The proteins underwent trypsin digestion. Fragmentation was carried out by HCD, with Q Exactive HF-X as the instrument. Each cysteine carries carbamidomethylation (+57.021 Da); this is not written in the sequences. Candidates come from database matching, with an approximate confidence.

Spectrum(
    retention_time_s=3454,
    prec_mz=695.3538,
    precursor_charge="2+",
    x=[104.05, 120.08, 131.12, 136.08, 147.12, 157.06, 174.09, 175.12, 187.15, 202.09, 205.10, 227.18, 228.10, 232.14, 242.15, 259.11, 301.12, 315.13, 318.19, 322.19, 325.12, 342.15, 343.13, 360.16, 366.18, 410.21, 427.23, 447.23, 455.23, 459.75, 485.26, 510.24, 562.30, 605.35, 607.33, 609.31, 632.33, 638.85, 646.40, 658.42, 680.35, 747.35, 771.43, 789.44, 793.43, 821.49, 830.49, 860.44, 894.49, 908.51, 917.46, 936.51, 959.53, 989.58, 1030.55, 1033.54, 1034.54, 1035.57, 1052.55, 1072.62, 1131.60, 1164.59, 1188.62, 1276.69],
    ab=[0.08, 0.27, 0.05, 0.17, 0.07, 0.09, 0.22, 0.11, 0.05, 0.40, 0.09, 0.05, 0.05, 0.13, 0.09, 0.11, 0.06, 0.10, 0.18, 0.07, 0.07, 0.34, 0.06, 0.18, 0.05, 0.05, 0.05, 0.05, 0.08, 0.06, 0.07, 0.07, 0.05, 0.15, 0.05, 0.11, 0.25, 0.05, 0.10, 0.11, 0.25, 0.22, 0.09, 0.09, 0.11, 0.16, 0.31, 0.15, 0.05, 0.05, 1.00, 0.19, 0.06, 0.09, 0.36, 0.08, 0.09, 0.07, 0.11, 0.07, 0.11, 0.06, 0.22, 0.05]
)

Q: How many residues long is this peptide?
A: 12 amino acid residues.

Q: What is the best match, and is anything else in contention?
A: NSGTIGLDFYFR
Estimated confidence: almost certain
Also possible: n/a

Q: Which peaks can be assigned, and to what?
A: imm(F) 120.08, imm(Y) 136.08, a2 174.09, y1 175.12, b2 202.09, b3 259.11, y2 322.19, b4-H2O 342.15, b4-NH3 343.13, b4 360.16, b5-H2O 455.23, y3 485.26, y4 632.33, y5 747.35, y6 860.44, y7 917.46, y8 1030.55, y9 1131.60, y10 1188.62